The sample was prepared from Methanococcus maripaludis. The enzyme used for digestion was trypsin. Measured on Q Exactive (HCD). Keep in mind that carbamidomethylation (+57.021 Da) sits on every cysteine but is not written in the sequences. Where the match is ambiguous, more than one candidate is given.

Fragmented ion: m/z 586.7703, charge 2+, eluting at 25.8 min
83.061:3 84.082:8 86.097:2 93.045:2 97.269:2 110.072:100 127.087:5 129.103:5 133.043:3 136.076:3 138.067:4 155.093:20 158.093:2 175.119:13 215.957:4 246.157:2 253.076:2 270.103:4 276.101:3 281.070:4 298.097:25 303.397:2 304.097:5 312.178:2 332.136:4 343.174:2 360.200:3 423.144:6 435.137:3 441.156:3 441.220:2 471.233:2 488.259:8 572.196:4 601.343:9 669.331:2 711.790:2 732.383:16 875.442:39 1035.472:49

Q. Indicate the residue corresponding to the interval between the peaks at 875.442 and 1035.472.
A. The observed gap, 160.030, agrees with the residue mass of cysteine (C) with carbamidomethylation, 160.031.

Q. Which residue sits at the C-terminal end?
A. Arginine, written R.

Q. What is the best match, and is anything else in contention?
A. HCE[Methyl]MIQNAR (90%)

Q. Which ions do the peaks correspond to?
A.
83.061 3 ?
84.082 8 ?
86.097 2 Imm-L/I
93.045 2 ?
97.269 2 ?
110.072 100 Imm-H
127.087 5 ?
129.103 5 ?
133.043 3 Imm-C(cam)
136.076 3 ?
138.067 4 ?
155.093 20 ?
158.093 2 y1-NH3
175.119 13 y1
215.957 4 ?
246.157 2 y2
253.076 2 ?
270.103 4 a2
276.101 3 internal CE[Methyl]-CO
281.070 4 ?
298.097 25 b2
303.397 2 ?
304.097 5 internal CE[Methyl]
312.178 2 ?
332.136 4 ?
343.174 2 y3-NH3
360.200 3 y3
423.144 6 b3-H2O
435.137 3 internal CE[Methyl]M
441.156 3 b3
441.220 2 ?
471.233 2 y4-NH3
488.259 8 y4
572.196 4 b4
601.343 9 y5
669.331 2 ?
711.790 2 ?
732.383 16 y6
875.442 39 y7
1035.472 49 y8

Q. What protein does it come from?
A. Uncharacterized protein (DUF169 family) (HNP85_001352, A0A2L1CB44), residues 48 to 56; number of other genes with the same peptide: 3.

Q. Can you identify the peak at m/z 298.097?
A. mz=298.097; ion=b2; description=the first 2 residues (HC), charge 1+